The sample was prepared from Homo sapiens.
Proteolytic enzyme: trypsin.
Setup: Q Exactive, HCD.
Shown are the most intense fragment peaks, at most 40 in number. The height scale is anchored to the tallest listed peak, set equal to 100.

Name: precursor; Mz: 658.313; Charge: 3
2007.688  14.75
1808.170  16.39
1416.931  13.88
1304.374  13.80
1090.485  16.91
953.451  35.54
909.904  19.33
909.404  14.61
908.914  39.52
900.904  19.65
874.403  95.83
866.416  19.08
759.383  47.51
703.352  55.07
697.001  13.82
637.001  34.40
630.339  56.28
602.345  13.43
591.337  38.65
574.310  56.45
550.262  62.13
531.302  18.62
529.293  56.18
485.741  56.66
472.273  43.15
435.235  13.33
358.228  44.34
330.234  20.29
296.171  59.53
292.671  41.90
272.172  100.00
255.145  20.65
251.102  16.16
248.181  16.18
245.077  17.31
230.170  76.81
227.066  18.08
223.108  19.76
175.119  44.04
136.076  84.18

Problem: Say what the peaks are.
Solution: 175.119: y1 +R; 272.172: y2 +P; 591.337: y4 +YR; 296.171: y4²⁺; 485.741: y7²⁺ +SYE; 550.262: y8²⁺ +E; 358.228: b1 +[TMT6plex]-Q; 472.273: b2 +N; 529.293: b3 +G; 630.339: b4 +T; 759.383: b5 +E; 874.403: b6 +D; 1090.485: b8 +ES; 255.145: y2-NH3; 574.310: y4-NH3; 703.352: y5-NH3; 866.416: y6-NH3; 953.451: y7-NH3; 330.234: a1; 602.345: a4; 223.108: internal SY-CO; 227.066: internal ED-H2O; 245.077: internal ED; 251.102: internal SY; 136.076: Imm-Y; 230.170: whole tag

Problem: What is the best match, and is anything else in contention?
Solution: [TMT6plex]-QNGTEDESYEYRPR, 99%

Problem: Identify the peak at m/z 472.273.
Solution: The ion observed at m/z 472.273 is b2. It represents the first 2 residues (QN), charge 1+.

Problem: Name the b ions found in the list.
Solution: b1, b2, b3, b4, b5, b6 and b8.